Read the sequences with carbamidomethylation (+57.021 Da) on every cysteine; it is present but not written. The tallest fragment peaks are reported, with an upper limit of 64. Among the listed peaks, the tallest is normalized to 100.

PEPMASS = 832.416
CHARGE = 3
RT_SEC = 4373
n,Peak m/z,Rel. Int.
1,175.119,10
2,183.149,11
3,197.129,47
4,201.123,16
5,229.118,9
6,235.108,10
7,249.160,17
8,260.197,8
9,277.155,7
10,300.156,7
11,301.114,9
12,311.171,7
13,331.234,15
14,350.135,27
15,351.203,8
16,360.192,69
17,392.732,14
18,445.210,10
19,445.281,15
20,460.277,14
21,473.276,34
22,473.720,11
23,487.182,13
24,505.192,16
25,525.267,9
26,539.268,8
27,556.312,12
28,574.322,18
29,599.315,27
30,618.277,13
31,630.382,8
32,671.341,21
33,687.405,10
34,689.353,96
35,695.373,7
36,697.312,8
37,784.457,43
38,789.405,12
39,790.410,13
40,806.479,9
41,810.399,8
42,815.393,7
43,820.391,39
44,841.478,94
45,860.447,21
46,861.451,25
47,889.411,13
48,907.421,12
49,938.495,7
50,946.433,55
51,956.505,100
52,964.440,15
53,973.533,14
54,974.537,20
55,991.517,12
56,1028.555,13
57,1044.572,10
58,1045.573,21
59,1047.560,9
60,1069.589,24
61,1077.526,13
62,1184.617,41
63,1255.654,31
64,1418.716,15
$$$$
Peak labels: 260.20 -> y(2) +IK | 331.23 -> y(3) +A | 460.28 -> y(4) +E | 630.38 -> y(6) +GL | 687.41 -> y(7) +G | 784.46 -> y(8) +P | 392.73 -> y(8)++ | 841.48 -> y(9) +G | 956.51 -> y(10) +D | 1069.59 -> y(11) +I | 1184.62 -> y(12) +D | 1255.65 -> y(13) +A | 1418.72 -> y(14) +Y | 197.13 -> b(2) +(+26.02)-IG | 360.19 -> b(3) +Y | 473.28 -> b(4) +I | 574.32 -> b(5) +T | 689.35 -> b(6) +D | 820.39 -> b(7) +M | 907.42 -> b(8) +S | 964.44 -> b(9) +G | 1077.53 -> b(10) +L | 938.50 -> y(10)-H2O | 556.31 -> b(5)-H2O | 671.34 -> b(6)-H2O | 889.41 -> b(8)-H2O | 946.43 -> b(9)-H2O | 445.28 -> a(4) | 201.12 -> int. DI-CO | 229.12 -> int. DI | 235.11 -> int. YA | 249.16 -> int. YI-CO | 277.16 -> int. YI | 300.16 -> int. ADI | 350.14 -> int. YAD | 525.27 -> int. PGGLEA
Sequence: (+26.02)-IGYITDMSGLYADIDGPGGLEAIK
Confidence in the match: fairly confident, 90%
Calculated monoisotopic mass: 2494.2301 Da; Organism: Cupriavidus necator; Neutral mass: 2494.226 Da; Residues the ladder does not order: I1-G2, G19-L20, I23-K24

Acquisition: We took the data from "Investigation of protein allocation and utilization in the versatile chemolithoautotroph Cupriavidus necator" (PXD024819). Sample source (organism): Cupriavidus necator H16. Sample conditions: strain: H16 (DSM 428); genome: GCA_000009285.2; material: whole cells; setting: chemostat steady state; medium: minimal medium, ammonium limitation (fructose carbon source); dilution rate: 0.25 per hour. The proteins had been digested by trypsin. Setup: Q Exactive HF, HCD.